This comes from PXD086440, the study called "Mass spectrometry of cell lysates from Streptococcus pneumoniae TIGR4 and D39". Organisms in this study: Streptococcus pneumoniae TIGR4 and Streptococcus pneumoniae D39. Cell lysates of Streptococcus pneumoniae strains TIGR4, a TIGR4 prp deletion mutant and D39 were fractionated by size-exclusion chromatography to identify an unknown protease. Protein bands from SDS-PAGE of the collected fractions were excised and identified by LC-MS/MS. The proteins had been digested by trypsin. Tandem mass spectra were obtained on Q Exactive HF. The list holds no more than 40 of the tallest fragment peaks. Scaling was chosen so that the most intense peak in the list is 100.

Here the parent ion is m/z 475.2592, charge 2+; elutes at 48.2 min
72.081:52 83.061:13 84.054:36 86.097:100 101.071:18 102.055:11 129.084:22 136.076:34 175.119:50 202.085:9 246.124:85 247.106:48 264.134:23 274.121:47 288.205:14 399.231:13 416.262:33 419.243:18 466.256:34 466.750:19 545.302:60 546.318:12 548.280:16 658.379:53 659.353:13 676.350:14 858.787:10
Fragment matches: 86.097 -> imm(L/I), 101.071 -> a1, 102.055 -> imm(E), 136.076 -> imm(Y), 175.119 -> y1, 264.134 -> a2, 274.121 -> b2-H2O, 288.205 -> y2, 399.231 -> y3-NH3, 416.262 -> y3, 466.256 -> precursor-H2O 2+, 466.750 -> precursor-NH3 2+, 545.302 -> y4, 658.379 -> y5
Best candidate: QYIEQIR (firm, 99%)
Modified residues: none | Calculated monoisotopic mass: 948.5029 Da | Share of listed intensity explained: 59% | Bond coverage: 5 of 6 | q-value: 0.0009 | Protein: Phospho-2-dehydro-3-deoxyheptonate aldolase (SPD_1511, A0A0H2ZQ82) | Residues whose order the peaks leave open: Q1-Y2